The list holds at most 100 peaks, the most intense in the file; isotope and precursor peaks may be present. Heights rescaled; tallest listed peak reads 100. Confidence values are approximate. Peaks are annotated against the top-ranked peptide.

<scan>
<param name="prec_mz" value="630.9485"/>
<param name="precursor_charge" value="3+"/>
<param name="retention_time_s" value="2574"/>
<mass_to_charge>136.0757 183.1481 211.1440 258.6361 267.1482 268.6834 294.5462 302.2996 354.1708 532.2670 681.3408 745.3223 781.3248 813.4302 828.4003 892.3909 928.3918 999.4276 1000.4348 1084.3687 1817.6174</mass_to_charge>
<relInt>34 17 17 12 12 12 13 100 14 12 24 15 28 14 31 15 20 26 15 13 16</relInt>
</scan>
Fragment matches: y5 = 745.3223; y6 +F = 892.3909; b7 = 781.3248; b8 +F = 928.3918; b9 +A = 999.4276; y6-CH4SO = 828.4003; Y immonium = 136.0757; b9 iso1 = 1000.4348
Peptide candidates:
#1 YGPHPDNFAFFEFM[Oxidation]R (probable)
Modified residues: oxidation on M14
Calculated mass: 1889.8195 Da
Matched intensity: 40%
Cleavages seen: 4 of 14
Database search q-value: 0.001
Precursor neutral mass: 1889.824 Da

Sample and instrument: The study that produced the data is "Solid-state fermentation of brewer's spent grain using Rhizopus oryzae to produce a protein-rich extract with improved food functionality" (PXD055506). Species listed for the study: Hordeum vulgare and Rhizopus arrhizus. The sample: treatment: solid-state fermentation with Rhizopus oryzae; material: brewer's spent grain. Protein cleavage by trypsin. The mass spectrometer used was Q Exactive HF, with HCD as the fragmentation method.